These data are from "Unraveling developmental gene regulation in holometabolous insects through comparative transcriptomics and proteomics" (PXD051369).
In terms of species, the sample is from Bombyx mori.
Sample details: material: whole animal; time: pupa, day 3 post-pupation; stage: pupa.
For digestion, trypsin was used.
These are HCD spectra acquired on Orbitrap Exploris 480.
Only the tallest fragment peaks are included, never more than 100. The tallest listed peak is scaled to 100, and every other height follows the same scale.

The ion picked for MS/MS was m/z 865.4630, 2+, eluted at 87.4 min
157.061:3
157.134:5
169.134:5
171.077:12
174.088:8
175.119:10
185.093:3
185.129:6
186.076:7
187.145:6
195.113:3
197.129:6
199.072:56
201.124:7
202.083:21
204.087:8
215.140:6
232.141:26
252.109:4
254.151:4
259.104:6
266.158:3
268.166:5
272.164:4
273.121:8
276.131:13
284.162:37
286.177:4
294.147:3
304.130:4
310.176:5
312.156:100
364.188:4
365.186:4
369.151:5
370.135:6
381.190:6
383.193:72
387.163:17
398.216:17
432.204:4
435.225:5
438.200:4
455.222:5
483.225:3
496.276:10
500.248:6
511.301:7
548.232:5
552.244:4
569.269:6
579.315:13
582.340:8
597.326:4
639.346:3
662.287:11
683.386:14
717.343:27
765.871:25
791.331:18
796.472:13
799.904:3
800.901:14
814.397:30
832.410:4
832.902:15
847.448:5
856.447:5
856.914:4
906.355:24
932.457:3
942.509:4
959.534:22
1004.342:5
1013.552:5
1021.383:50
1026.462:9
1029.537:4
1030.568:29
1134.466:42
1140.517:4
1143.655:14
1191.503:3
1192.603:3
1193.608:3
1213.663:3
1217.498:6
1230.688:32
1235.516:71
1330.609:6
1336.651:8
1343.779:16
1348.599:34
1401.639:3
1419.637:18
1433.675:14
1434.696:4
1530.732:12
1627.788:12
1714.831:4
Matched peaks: 174.088 a2, 202.083 b2, 259.104 b3, 268.166 int LTA-18, 273.121 int SGQ, 286.177 int LTA, 369.151 b4-18, 370.135 b4-17, 381.190 y3-17, 387.163 b4, 398.216 y3, 435.225 int SLAY, 483.225 b5-17, 500.248 b5, 511.301 y4, 569.269 b6-18, 582.340 y5, 683.386 y6, 796.472 y7, 942.509 y8-17, 959.534 y8, 1013.552 y9-17, 1029.537 b10-18, 1030.568 y9, 1143.655 y10, 1213.663 y11-17, 1230.688 y11, 1343.779 y12
Likeliest peptide: NSGQLSLAYLTAINHK (prob. 0.99)
Modified residues: none
Elemental formula: C76H124N22O24
Monoisotopic mass: 1728.9159 Da
Precursor mass error: -2.6 ppm
Observed mass: 1728.911 Da
Order not shown by the fragments: N1-S2, N14-K16